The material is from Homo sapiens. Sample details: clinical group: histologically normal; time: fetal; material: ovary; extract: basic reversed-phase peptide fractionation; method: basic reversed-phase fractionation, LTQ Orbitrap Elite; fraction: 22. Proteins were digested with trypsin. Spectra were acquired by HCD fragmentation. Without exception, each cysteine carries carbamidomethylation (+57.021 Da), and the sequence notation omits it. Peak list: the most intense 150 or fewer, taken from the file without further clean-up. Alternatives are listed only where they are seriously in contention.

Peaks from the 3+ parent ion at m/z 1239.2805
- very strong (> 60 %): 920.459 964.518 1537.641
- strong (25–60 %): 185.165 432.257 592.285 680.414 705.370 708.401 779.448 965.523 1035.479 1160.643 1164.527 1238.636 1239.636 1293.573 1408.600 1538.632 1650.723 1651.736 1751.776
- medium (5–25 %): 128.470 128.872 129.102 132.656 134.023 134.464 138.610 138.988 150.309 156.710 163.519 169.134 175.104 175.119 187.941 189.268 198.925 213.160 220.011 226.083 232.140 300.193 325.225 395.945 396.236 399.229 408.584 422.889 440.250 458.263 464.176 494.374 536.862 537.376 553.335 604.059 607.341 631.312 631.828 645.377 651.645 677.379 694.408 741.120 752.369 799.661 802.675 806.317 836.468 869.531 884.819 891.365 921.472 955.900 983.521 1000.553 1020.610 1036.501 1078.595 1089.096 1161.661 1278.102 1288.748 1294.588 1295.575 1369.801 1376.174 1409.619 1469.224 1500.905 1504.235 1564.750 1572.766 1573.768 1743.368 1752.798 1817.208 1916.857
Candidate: VLSGTIHAGQPVKVLGENYTLEDEEDSQICTVGR picked at isotope +1
Certainty: probable
Other contenders: none close
PTMs: only the fixed ones | Chemical formula: C158H256N44O57S | Monoisotopic mass: 3713.8207 Da | Protein match: 116 kDa U5 small nuclear ribonucleoprotein component (EFTUD2, Q15029) | Position in protein: 496-529 | Neutral mass: 3714.820 Da (M+1 peak) | Order not fixed by the main ion series: V1-L2, G4-T5, P11-V12, G16-Y19, S27-Q28, T31-V32
Fragment ions: b10 at 964.518, y8 at 920.459, y13 at 1537.641, b12 at 1160.643, y12 at 1408.600, y14 at 1650.723, y11 at 1293.573, y5 at 592.285, y13 M+1 at 1538.632, b10 M+1 at 965.523, y10 at 1164.527, y15 at 1751.776, a2 at 185.165, y9 at 1035.479, y4 at 432.257, b7 at 708.401, y6 at 705.370, y14 M+1 at 1651.736, a7 at 680.414, b8 at 779.448, y2 at 232.140, b6-H2O at 553.335, b13 at 1288.748, b2 at 213.160, b15 at 1500.905, y24(2+) at 1376.174, internal-GENY at 464.176, b14(2+) at 694.408, b5 at 458.263, b9 at 836.468, y28(2+) at 1572.766, y22(2+) at 1278.102, internal-PVK at 325.225, y27(2+) at 1504.235, b14-H2O at 1369.801, internal-PVKVL at 537.376, b3 at 300.193, b5-H2O at 440.250, y1 at 175.119